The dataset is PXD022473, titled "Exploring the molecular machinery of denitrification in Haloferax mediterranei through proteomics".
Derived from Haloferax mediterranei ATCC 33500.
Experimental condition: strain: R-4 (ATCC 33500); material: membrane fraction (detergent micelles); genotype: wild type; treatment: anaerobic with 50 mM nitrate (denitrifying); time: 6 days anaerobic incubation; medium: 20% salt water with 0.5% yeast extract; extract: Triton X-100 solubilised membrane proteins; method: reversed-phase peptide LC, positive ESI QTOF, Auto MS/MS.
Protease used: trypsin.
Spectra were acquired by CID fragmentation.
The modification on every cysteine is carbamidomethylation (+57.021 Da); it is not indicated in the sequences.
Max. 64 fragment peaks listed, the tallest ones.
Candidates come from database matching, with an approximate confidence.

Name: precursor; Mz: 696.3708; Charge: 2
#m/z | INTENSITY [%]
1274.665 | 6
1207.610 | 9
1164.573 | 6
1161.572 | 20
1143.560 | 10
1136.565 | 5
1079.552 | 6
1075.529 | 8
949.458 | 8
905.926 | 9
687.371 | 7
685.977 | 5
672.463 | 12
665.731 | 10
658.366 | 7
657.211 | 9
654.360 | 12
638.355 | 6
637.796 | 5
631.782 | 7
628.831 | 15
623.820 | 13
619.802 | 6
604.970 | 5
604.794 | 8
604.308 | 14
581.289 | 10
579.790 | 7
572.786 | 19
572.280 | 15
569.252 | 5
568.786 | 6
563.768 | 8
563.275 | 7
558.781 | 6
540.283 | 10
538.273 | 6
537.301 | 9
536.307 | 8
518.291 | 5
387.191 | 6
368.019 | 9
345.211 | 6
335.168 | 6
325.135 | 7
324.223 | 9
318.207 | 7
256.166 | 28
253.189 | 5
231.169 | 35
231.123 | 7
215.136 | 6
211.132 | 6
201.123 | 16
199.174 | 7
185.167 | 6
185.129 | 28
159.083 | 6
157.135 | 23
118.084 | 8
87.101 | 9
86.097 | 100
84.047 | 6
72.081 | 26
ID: ALAGPEITLDASLV plus a sodium ion in place of a proton (+21.982 Da), site not determined [uncertain, 40%] / something unlisted [uncertain, 60%]
Observed mass: 1390.727 Da
Fragment annotation:
immonium L/I: 86.097
y2: 231.169
b2: 185.129
b3: 256.166
immonium V: 72.081
a2: 157.135
b12: 1161.572
int SL: 201.123
b12-18: 1143.560
y12: 1207.610
immonium L/I iso1: 87.101
y3: 318.207
prec-18^2+: 687.371
int IT: 215.136
y10: 1079.552
b13: 1274.665
y11: 1136.565